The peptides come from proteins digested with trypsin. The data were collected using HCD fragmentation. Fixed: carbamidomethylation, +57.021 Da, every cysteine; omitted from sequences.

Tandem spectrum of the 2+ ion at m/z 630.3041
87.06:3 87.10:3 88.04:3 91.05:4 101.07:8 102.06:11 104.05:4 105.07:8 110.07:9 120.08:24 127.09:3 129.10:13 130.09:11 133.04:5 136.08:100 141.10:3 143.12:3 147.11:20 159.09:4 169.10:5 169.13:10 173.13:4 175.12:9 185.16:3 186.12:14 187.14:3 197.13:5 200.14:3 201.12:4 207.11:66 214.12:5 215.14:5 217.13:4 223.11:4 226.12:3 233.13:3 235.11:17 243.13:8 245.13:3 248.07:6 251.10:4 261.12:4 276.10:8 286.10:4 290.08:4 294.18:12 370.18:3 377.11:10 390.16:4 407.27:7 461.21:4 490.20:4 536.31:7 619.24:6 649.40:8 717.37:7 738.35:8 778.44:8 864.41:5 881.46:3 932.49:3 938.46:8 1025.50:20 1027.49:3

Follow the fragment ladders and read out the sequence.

The neutral mass calculated from the precursor m/z 630.3041 and charge 2+ is 1258.594 Da.

Starting from water plus a proton (19.018), the y series reads from the C-terminus:
y1 147.11: +128.09 = K
y2 294.18: +147.07 = F
y3 407.27: +113.09 = L/I
y4 536.31: +129.04 = E
y5 649.40: +113.09 = L/I
y6 778.44: +129.04 = E
y7 938.46: +160.02 = C(+57.02)
y8 1025.50: +87.04 = S
From the last y ion to the whole peptide (MH+): 234.10 = tentatively A + Y, or F + S, or H + P, order unknown

Sequence with mass gaps: [234.10 Da]SCELELFK. Mass does not tell L from I, so L stands for either.

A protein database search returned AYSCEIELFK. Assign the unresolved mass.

The gap of 234.10 is AY, calculated 234.100.
Calculated mass 1258.590 Da; observed 1258.594 Da.

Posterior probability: 0.99
Fragment matches: 147.11 y1, 294.18 y2, 407.27 y3, 536.31 y4, 649.40 y5, 778.44 y6, 938.46 y7, 1025.50 y8, 235.11 b2, 129.10 y1-H2O, 130.09 y1-NH3, 207.11 a2, 215.14 EI-CO internal, 223.11 YS-CO internal, 243.13 EI internal, 248.07 SC internal, 251.10 YS internal, 290.08 CE internal, 377.11 SCE internal, 490.20 SCEI internal, 102.06 E immonium, 120.08 F immonium, 133.04 C(cam) immonium, 136.08 Y immonium